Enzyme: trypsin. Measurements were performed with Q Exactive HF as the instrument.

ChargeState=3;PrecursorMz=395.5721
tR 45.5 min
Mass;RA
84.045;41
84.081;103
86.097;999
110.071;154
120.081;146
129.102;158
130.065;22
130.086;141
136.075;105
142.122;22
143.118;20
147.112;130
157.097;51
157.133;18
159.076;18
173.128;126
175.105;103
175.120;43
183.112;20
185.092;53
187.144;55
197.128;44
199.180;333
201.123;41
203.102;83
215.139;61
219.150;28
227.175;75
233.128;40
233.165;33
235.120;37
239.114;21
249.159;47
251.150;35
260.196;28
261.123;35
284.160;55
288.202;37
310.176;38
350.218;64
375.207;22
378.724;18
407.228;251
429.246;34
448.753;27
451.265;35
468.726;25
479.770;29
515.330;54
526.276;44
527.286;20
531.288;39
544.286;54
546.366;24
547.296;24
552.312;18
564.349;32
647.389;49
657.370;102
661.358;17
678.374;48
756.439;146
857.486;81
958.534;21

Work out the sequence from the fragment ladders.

For the precursor at m/z 395.5721 in charge state 3+, the neutral mass is 1183.694 Da.

Stepping through the y ions from the C-terminus, beginning from water plus a proton (19.018):
y1 147.112: +128.094 = K
y2 310.176: +163.064 = Y
y3 407.228: +97.052 = P
y4 544.286: +137.058 = H
y5 657.370: +113.084 = L/I
y6 756.439: +99.069 = V
y7 857.486: +101.047 = T
y8 958.534: +101.048 = T
Step from the final y ion to the whole peptide (MH+): 226.17 = possibly L/I + L/I

Partial sequence: {226.17}TTVLHPYK. Leu and Ile weigh the same, so both are written L.

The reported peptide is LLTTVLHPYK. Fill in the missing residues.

LL accounts for the 226.17 gap (calc. 226.168).
Calculated mass 1183.696 Da; observed 1183.694 Da.

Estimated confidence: secure
Fragment annotation:
| m/z | ion |
|---|---|
| 84.081 | immonium K-NH3 |
| 86.097 | immonium L/I |
| 110.071 | immonium H |
| 129.102 | y1-H2O+ |
| 130.086 | y1-NH3+ |
| 136.075 | immonium Y |
| 147.112 | y1+ |
| 173.128 | int TV-CO |
| 183.112 | int TV-H2O |
| 185.092 | int TT-H2O |
| 187.144 | int LT-CO |
| 197.128 | int LT-H2O |
| 199.180 | a2+ |
| 201.123 | int TV |
| 203.102 | int TT |
| 215.139 | int LT |
| 227.175 | b2+ |
| 233.128 | int PY-CO |
| 235.120 | int HP |
| 251.150 | int LH |
| 261.123 | int PY |
| 310.176 | y2+ |
| 350.218 | int VLH |
| 378.724 | y6++ |
| 407.228 | y3+ |
| 429.246 | y7++ |
| 451.265 | int TVLH |
| 479.770 | y8++ |
| 526.276 | y4-H2O+ |
| 544.286 | y4+ |
| 657.370 | y5+ |
| 756.439 | y6+ |
| 857.486 | y7+ |
| 958.534 | y8+ |